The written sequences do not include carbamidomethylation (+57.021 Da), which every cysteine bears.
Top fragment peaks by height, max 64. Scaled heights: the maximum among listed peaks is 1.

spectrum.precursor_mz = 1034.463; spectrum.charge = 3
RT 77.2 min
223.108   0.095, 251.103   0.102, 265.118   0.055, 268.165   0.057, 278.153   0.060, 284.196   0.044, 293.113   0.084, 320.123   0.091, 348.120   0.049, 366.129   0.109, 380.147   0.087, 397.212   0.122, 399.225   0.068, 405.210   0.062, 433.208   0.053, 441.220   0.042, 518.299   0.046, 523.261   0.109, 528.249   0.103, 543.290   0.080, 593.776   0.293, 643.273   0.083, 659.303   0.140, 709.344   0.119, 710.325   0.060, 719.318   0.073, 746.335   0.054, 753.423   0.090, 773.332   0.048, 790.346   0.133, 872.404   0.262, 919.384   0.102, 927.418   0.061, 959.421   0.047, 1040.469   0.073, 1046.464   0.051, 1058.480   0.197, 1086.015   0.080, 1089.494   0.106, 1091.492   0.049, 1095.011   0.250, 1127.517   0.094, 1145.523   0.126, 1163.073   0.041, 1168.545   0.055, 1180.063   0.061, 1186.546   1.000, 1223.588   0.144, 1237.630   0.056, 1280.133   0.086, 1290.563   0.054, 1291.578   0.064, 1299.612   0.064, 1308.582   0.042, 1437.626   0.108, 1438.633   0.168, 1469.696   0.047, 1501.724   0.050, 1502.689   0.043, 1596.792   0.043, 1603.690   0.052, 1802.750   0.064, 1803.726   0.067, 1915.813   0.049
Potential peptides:
1) VTGHQWYWSYEYSDIPGLEFDSYMK | almost certain, 99%
Modifications: none
Elemental formula: C146H193N31O43S
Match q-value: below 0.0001
Residues whose order the peaks leave open: V1-Q5, Y12-D14, G17-L18, M24-K25
Fragment assignments:
223.108   0.095 "internal-SY-CO", 251.103   0.102 "internal-SY", 265.118   0.055 "internal-YE-CO", 268.165   0.057 "internal-IPG", 278.153   0.060 "y2", 284.196   0.044 "n/a", 293.113   0.084 "internal-YE", 320.123   0.091 "n/a", 348.120   0.049 "internal-YSD-H2O", 366.129   0.109 "internal-YSD", 380.147   0.087 "internal-SYE", 397.212   0.122 "internal-PGLE", 399.225   0.068 "n/a", 405.210   0.062 "n/a", 433.208   0.053 "n/a", 441.220   0.042 "y3", 518.299   0.046 "n/a", 523.261   0.109 "b5", 528.249   0.103 "y4", 543.290   0.080 "n/a", 593.776   0.293 "y10++", 643.273   0.083 "y5", 659.303   0.140 "internal-PGLEFD", 709.344   0.119 "b6", 710.325   0.060 "n/a", 719.318   0.073 "b11++", 746.335   0.054 "n/a", 753.423   0.090 "n/a", 773.332   0.048 "y6-NH3", 790.346   0.133 "y6", 872.404   0.262 "b7", 919.384   0.102 "y7", 927.418   0.061 "n/a", 959.421   0.047 "n/a", 1040.469   0.073 "b8-H2O", 1046.464   0.051 "n/a", 1058.480   0.197 "b8", 1086.015   0.080 "n/a", 1089.494   0.106 "y9", 1091.492   0.049 "n/a", 1095.011   0.250 "n/a", 1127.517   0.094 "b9-H2O", 1145.523   0.126 "b9", 1163.073   0.041 "n/a", 1168.545   0.055 "y10-H2O", 1180.063   0.061 "n/a", 1186.546   1.000 "y10", 1223.588   0.144 "n/a", 1237.630   0.056 "n/a", 1280.133   0.086 "n/a", 1290.563   0.054 "b10-H2O", 1291.578   0.064 "n/a", 1299.612   0.064 "y11", 1308.582   0.042 "b10", 1437.626   0.108 "b11", 1438.633   0.168 "b11 isotope", 1469.696   0.047 "n/a", 1501.724   0.050 "n/a", 1502.689   0.043 "n/a", 1596.792   0.043 "n/a", 1603.690   0.052 "n/a", 1802.750   0.064 "b14", 1803.726   0.067 "n/a", 1915.813   0.049 "b15"

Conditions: The protease here was trypsin. The peptide ions were fragmented by HCD.